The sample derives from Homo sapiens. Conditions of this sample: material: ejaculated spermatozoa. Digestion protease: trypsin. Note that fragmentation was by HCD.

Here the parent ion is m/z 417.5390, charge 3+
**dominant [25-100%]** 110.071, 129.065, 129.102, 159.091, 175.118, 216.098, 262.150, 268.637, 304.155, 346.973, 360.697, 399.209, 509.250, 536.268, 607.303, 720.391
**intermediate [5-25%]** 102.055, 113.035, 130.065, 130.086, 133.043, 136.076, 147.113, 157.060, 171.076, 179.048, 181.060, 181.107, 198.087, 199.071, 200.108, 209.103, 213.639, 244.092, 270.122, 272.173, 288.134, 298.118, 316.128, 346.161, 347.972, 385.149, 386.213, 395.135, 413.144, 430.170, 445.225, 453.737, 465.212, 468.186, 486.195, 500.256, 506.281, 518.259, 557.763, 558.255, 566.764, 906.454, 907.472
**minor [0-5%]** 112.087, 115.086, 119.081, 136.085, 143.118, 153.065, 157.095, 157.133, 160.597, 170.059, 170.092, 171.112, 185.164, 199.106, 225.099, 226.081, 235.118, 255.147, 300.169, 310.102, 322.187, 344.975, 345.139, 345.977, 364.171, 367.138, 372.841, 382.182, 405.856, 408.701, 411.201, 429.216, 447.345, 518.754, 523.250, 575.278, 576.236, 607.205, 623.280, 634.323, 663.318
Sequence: TNEWLAHHSR (99%)
Mods: none; Molecular formula: C54H79N19O16; Calculated monoisotopic mass: 1249.5952 Da; Precursor error: -0.0 ppm; Intensity explained: 64%; Cleavages seen: 9 of 9; Protein: Serine-rich single-pass membrane protein 1 (SSMEM1, Q8WWF3); Taxon: Homo sapiens; Precursor neutral mass: 1249.595 Da
Fragment matches: 175.118 [y1] | 262.150 [y2] | 399.209 [y3] | 200.108 [y3++] | 536.268 [y4] | 268.637 [y4++] | 607.303 [y5] | 304.155 [y5++] | 720.391 [y6] | 360.697 [y6++] | 453.737 [y7++] | 518.259 [y8++] | 575.278 [y9++] | 216.098 [b2] | 345.139 [b3] | 382.182 [y3-NH3] | 445.225 [y7-NH3++] | 509.250 [y8-H2O++] | 566.764 [y9-NH3++] | 198.087 [b2-H2O] | 199.071 [b2-NH3] | 181.107 [int. AH-CO] | 209.103 [int. AH] | 225.099 [int. HS] | 226.081 [int. NE-H2O] | 244.092 [int. NE] | 272.173 [int. WL-CO] | 288.134 [int. EW-CO] | 298.118 [int. EW-H2O] | 300.169 [int. WL] | 316.128 [int. EW] | 322.187 [int. LAH] | 346.161 [int. AHH] | 430.170 [int. NEW] | 102.055 [imm. E] | 110.071 [imm. H] | 112.087 [imm. R-NH3] | 159.091 [imm. W]